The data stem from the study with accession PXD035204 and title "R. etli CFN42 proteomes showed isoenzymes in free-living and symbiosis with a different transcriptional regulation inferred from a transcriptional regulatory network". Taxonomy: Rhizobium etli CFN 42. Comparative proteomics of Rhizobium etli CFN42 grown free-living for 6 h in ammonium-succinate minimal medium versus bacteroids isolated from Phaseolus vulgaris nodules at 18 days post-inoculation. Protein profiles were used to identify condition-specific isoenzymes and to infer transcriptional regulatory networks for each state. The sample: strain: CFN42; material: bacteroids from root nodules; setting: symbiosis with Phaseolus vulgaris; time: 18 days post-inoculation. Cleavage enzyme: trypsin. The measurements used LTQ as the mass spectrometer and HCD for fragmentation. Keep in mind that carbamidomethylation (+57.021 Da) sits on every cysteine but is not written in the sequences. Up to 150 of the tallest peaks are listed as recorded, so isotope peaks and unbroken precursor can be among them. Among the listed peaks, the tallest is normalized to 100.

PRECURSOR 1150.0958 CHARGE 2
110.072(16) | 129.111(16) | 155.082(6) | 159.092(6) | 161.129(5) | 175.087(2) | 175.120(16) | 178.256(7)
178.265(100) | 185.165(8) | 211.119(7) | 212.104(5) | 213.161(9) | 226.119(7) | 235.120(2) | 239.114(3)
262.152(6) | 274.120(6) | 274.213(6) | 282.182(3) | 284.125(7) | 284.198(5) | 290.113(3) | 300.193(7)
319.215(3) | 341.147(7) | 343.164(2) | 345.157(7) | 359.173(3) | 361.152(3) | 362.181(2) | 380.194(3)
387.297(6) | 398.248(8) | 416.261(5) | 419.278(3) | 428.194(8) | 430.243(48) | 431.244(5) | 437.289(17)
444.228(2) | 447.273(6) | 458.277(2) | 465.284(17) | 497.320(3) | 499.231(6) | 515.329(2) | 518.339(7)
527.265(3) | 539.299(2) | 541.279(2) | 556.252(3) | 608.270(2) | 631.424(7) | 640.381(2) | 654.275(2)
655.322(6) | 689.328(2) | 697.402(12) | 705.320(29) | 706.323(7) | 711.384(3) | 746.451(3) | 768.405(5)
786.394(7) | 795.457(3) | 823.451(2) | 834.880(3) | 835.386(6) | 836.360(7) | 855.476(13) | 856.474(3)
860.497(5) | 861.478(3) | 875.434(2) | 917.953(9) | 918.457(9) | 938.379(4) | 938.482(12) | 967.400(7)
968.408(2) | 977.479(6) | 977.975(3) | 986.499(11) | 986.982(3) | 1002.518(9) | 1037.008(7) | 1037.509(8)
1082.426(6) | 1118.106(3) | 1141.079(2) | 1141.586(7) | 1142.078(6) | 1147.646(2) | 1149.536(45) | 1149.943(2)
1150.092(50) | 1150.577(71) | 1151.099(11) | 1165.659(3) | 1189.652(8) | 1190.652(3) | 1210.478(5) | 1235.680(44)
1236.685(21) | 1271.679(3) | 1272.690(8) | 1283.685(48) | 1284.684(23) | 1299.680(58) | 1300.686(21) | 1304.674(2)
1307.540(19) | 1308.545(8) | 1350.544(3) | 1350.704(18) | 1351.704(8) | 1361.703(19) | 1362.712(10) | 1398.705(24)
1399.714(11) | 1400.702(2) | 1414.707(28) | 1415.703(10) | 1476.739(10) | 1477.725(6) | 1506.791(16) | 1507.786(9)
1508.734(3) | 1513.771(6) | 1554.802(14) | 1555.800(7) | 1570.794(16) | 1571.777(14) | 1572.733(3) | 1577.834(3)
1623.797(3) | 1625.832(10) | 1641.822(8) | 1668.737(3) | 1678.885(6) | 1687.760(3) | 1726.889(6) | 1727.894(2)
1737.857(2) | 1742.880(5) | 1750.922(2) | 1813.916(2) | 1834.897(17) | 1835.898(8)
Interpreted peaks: y_1 (175.120), y_2 (262.152), y_4 (430.243), y_6 (640.381), y_7 (697.402), y_9 (855.476), y_13 (1299.680), y_14 (1414.707), y_15 (1513.771), y_16 (1570.794), y_17 (1641.822), y_18 (1742.880), y_19 (1813.916), b_2 (213.161), b_3 (300.193), y_13-CH4SO (1235.680), y_14-CH4SO (1350.704), y_16-CH4SO (1506.791), y_17-CH4SO (1577.834), y_18-CH4SO (1678.885), b_3-H2O (282.182), b_5-H2O (539.299), b_7-H2O (711.384), b_8-H2O (768.405), a_2 (185.165), precursor-NH3^2+ (1141.586), precursor^2+ (1150.092), internal AGVD (343.164), internal SWA (345.157), internal WAT (359.173), internal VSWA (444.228), imm W (159.092), y_4 isotope (431.244), y_9 isotope (856.474), precursor-NH3^2+ isotope (1142.078), y_13-CH4SO isotope (1236.685), y_13 isotope (1300.686), y_14-CH4SO isotope (1351.704), y_14 isotope (1415.703), y_16-CH4SO isotope (1507.786)
Candidate peptides:
1) IVSWATAGVDPSIM[Oxidation]GTGPIPASR (prob. 99%)
PTMs: oxidation on M14; Formula: C101H163N27O32S; Mass error: +4.0 ppm; Matched intensity: 34%; Bonds covered: 15 of 22; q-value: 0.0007; Protein: Beta-ketothiolase (phbAch, Q2K324); Location: 276-298; Order taken from the database: I1-V2, P11-M14, G15-T16, P18-I19, P20-A21